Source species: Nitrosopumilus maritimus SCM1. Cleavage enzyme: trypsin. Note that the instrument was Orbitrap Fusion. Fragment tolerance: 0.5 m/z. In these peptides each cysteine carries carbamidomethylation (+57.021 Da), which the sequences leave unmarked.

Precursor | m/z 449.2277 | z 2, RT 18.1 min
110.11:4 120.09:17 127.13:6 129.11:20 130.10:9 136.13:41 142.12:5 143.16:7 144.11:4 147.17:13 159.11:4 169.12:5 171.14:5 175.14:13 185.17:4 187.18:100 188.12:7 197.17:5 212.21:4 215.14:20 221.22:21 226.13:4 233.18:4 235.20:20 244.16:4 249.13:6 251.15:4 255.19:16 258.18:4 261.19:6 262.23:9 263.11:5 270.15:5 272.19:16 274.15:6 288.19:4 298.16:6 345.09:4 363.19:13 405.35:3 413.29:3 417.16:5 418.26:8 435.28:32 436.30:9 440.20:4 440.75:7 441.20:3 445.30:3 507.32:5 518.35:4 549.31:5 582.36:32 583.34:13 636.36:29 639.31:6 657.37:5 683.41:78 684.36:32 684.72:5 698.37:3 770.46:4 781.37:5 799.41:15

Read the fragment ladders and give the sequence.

Converting the precursor at m/z 449.2277 (2+) to neutral mass gives 896.441 Da.

y series, read from the C-terminus, starting from water plus a proton (19.018):
y1 175.14: +156.12 = R
y2 272.19: +97.05 = P
y3 435.28: +163.09 = Y
y4 582.36: +147.08 = F
y5 683.41: +101.05 = T
Remaining mass between the last y ion and MH+: 214.04 = possibly D + V, or L/I + T (order not shown)

Partial sequence: [gap 214.04]TFYPR.

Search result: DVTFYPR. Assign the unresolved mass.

DV weighs 214.095, for the gap of 214.04.
Peptide mass: 896.439 Da (calculated).

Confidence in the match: confident
Fragment annotation:
- 187.18: a2
- 683.41: y5
- 136.13: Y immonium
- 684.36: y5 13C
- 582.36: y4
- 435.28: y3
- 215.14: b2
- 120.09: F immonium
- 255.19: y2-17
- 272.19: y2
- 583.34: y4 13C
- 175.14: y1
- 436.30: y3 13C
- 418.26: y3-17
- 298.16: b3-18
- 197.17: b2-18
- 288.19: a3
- 445.30: b4-18